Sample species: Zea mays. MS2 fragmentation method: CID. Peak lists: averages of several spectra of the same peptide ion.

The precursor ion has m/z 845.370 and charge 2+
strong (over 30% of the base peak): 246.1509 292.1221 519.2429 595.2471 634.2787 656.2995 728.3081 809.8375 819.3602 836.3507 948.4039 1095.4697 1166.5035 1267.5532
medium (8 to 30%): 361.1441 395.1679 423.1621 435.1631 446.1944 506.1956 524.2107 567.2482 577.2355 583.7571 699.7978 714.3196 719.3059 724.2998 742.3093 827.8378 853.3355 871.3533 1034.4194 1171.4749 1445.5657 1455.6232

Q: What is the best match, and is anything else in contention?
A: AYGMTAFEYHGTDAR, high, 99%

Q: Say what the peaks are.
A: y2 at 246.15 | b3 at 292.12 | int(GMTA) at 361.14 | a4 at 395.17 | b4 at 423.16 | b5-H2O at 506.20 | y5 at 519.24 | b5 at 524.21 | a6 at 567.25 | b6-H2O at 577.24 | y10^2+ at 583.76 | b6 at 595.25 | y11^2+ at 634.28 | y6 at 656.30 | y12^2+ at 699.80 | a7 at 714.32 | y13-H2O^2+ at 719.31 | b7-H2O at 724.30 | y13^2+ at 728.31 | b7 at 742.31 | y14^2+ at 809.84 | y7 at 819.36 | precursor-H2O^2+ at 836.35 | b8-H2O at 853.34 | b8 at 871.35 | y8 at 948.40 | b9 at 1034.42 | y9 at 1095.47 | y10 at 1166.50 | b10 at 1171.47 | y11 at 1267.55 | y13 at 1455.62